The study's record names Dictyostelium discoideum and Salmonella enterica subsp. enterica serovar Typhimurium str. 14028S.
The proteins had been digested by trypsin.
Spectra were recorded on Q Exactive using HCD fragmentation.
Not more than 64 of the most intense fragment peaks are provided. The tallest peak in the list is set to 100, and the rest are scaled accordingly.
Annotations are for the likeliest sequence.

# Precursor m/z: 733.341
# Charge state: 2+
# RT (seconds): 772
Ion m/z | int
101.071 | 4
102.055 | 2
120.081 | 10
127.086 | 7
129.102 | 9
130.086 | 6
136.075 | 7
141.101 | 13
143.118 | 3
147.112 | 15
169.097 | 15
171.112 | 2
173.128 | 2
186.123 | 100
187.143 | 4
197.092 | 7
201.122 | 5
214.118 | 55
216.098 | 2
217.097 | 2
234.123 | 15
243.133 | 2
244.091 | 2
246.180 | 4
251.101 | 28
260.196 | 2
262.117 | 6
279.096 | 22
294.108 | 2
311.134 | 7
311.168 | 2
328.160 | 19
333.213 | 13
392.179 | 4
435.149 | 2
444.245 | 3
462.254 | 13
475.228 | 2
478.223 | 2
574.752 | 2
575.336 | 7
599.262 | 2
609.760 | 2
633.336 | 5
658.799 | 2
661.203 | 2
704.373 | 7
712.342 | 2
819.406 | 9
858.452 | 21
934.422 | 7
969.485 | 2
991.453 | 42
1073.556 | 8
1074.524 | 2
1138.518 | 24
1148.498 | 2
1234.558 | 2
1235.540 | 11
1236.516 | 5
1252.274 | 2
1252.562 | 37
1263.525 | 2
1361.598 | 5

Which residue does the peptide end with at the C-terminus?
Lysine [K].

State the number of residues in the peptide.
Residue count: 13.

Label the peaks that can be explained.
147.112 -> y1, 246.180 -> y2, 333.213 -> y3, 462.254 -> y4, 575.336 -> y5, 704.373 -> y6, 819.406 -> y7, 991.453 -> y9, 1138.518 -> y10, 1252.562 -> y11, 214.118 -> b2, 328.160 -> b3, 475.228 -> b4, 129.102 -> y1-H2O, 130.086 -> y1-NH3, 444.245 -> y4-H2O, 1234.558 -> y11-H2O, 1235.540 -> y11-NH3, 197.092 -> b2-NH3, 311.134 -> b3-NH3, 186.123 -> a2, 234.123 -> int(NF-CO), 243.133 -> int(EI), 262.117 -> int(NF), 435.149 -> int(FGDD), 102.055 -> imm E, 120.081 -> imm F

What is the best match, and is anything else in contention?
1. NVNFGDDEIESVK [0.99]

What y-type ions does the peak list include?
y1, y2, y3, y4, y5, y6, y7, y9, y10 and y11.